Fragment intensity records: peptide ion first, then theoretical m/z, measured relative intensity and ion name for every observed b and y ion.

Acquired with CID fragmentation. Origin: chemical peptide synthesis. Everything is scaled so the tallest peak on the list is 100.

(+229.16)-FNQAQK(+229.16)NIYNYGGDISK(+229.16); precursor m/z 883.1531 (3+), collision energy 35
> (376.276,21%) y1+
> (377.239,9%) b1+
> (463.308,17%) y2+
> (491.282,5%) b2+
> (576.392,47%) y3+
> (588.351,3%) b6++
> (619.340,3%) b3+
> (623.319,3%) y9++
> (645.372,71%) b7++
> (679.861,3%) y10++
> (690.377,9%) b4+
> (691.419,7%) y4+
> (701.914,36%) b8++
> (748.440,22%) y5+
> (783.446,52%) b9++
> (805.462,47%) y6+
> (818.436,38%) b5+
> (840.467,71%) b10++
> (915.512,7%) y12++
> (921.999,43%) b11++
> (950.510,16%) b12++
> (968.525,22%) y7+
> (979.020,5%) b13++
> (979.541,10%) y13++
> (1015.060,12%) y14++
> (1036.534,100%) b14++
> (1079.089,10%) y15++
> (1082.568,24%) y8+
> (1093.076,9%) b15++
> (1136.110,17%) y16++
> (1136.592,29%) b16++
> (1175.694,5%) b6+
> (1245.631,76%) y9+
> (1358.715,7%) y10+
> (1402.821,5%) b8+
> (1472.758,5%) y11+
> (1679.927,2%) b10+

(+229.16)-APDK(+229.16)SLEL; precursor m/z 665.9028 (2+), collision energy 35
> (301.207,24%) b1+
> (435.776,11%) b4++
> (467.276,2%) y6++
> (479.292,15%) b5++
> (513.287,51%) b3+
> (515.803,12%) y7++
> (535.834,31%) b6++
> (600.355,100%) b7++
> (818.518,55%) y5+
> (933.545,2%) y6+
> (1030.598,57%) y7+
> (1070.661,1%) b6+

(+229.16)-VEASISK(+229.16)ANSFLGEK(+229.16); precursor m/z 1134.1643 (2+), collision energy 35
> (329.239,7%) b1+
> (376.276,42%) y1+
> (458.281,49%) b2+
> (505.318,5%) y2+
> (529.318,22%) b3+
> (562.340,70%) y3+
> (587.366,1%) b7++
> (616.350,51%) b4+
> (675.424,38%) y4+
> (679.906,16%) b9++
> (723.422,8%) b10++
> (729.434,16%) b5+
> (769.951,25%) y10++
> (796.956,12%) b11++
> (816.466,24%) b6+
> (822.492,75%) y5+
> (826.493,7%) y11++
> (853.498,36%) b12++
> (870.009,16%) y12++
> (882.009,16%) b13++
> (905.527,100%) y13++
> (909.524,71%) y6+
> (946.530,59%) b14++
> (970.049,79%) y14++
> (1023.567,55%) y7+
> (1094.604,86%) y8+
> (1173.724,50%) b7+
> (1244.761,45%) b8+
> (1358.804,58%) b9+
> (1445.836,38%) b10+
> (1451.862,44%) y9+
> (1538.894,95%) y10+
> (1592.905,48%) b11+
> (1651.978,28%) y11+
> (1705.989,60%) b12+
> (1739.010,27%) y12+
> (1763.010,7%) b13+
> (1810.047,35%) y13+
> (1892.053,64%) b14+
> (1939.090,24%) y14+

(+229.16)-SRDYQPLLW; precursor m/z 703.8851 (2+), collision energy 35
> (205.097,1%) y1+
> (318.181,7%) y2+
> (376.200,1%) b4++
> (431.265,2%) y3+
> (440.230,13%) b5++
> (473.303,1%) b2+
> (488.756,28%) b6++
> (528.318,12%) y4+
> (545.298,100%) b7++
> (588.330,41%) b3+
> (601.840,45%) b8++
> (751.394,3%) b4+
> (819.440,3%) y6+
> (879.452,22%) b5+
> (1089.589,13%) b7+
> (1090.568,10%) y8+
> (1202.673,6%) b8+

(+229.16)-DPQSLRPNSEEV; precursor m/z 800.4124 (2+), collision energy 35
> (345.197,63%) b1+
> (463.766,4%) b6++
> (569.314,4%) b8++
> (570.308,5%) b3+
> (612.830,3%) b9++
> (628.318,1%) y11++
> (657.341,5%) b4+
> (674.299,8%) y6+
> (677.352,22%) b10++
> (741.873,17%) b11++
> (770.425,6%) b5+
> (830.400,4%) y7+
> (926.526,6%) b6+
> (943.484,3%) y8+
> (1030.516,4%) y9+
> (1158.575,1%) y10+
> (1255.628,100%) y11+
> (1353.696,1%) b10+

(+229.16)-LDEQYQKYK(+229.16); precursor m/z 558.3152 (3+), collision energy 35
> (188.642,1%) y1++
> (270.173,1%) y2++
> (334.221,6%) y3++
> (343.254,3%) b1+
> (376.276,39%) y1+
> (398.250,2%) y4++
> (458.281,21%) b2+
> (479.782,7%) y5++
> (539.339,100%) y2+
> (543.811,14%) y6++
> (587.324,17%) b3+
> (608.332,17%) y7++
> (649.335,14%) b8++
> (665.846,3%) y8++
> (667.434,34%) y3+
> (715.382,42%) b4+
> (795.493,5%) y4+
> (878.446,21%) b5+
> (958.556,4%) y5+
> (1006.504,23%) b6+
> (1134.599,1%) b7+

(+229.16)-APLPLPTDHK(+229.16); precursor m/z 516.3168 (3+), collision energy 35
> (314.684,3%) y3++
> (398.260,8%) b2+
> (413.735,100%) y5++
> (511.344,2%) b3+
> (513.335,2%) y2+
> (518.803,2%) y7++
> (586.337,3%) b9++
> (608.397,2%) b4+
> (623.871,4%) y9++
> (628.362,11%) y3+
> (721.481,65%) b5+
> (729.409,10%) y4+
> (826.462,25%) y5+
> (919.581,2%) b7+
> (939.546,2%) y6+
> (1034.608,7%) b8+
> (1036.599,2%) y7+

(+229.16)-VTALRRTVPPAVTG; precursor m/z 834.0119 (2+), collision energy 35
> (329.239,8%) b1+
> (430.286,6%) b2+
> (444.245,5%) y5+
> (449.261,1%) y9++
> (501.323,8%) b3+
> (514.332,2%) b7++
> (541.298,100%) y6+
> (563.867,2%) b8++
> (583.854,1%) y11++
> (612.393,5%) b9++
> (614.407,6%) b4+
> (619.372,5%) y12++
> (640.366,5%) y7+
> (660.919,11%) b10++
> (669.896,5%) y13++
> (696.438,23%) b11++
> (741.414,4%) y8+
> (745.972,11%) b12++
> (770.509,21%) b5+
> (796.496,25%) b13++
> (897.515,12%) y9+
> (926.610,5%) b6+
> (1027.657,1%) b7+
> (1053.616,3%) y10+
> (1126.726,18%) b8+
> (1166.700,2%) y11+
> (1237.738,1%) y12+
> (1338.785,2%) y13+

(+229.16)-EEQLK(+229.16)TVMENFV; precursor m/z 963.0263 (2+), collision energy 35
> (359.213,2%) b1+
> (488.255,88%) b2+
> (594.355,15%) b6++
> (598.831,15%) y8++
> (616.314,8%) b3+
> (643.890,35%) b7++
> (655.373,2%) y9++
> (709.410,27%) b8++
> (729.398,5%) b4+
> (738.349,5%) y6+
> (773.931,73%) b9++
> (783.924,2%) y11++
> (830.953,100%) b10++
> (904.487,83%) b11++
> (1086.656,8%) b5+
> (1187.704,5%) b6+
> (1196.655,5%) y8+
> (1286.772,8%) b7+
> (1309.739,2%) y9+
> (1417.812,5%) b8+
> (1437.797,2%) y10+
> (1566.840,2%) y11+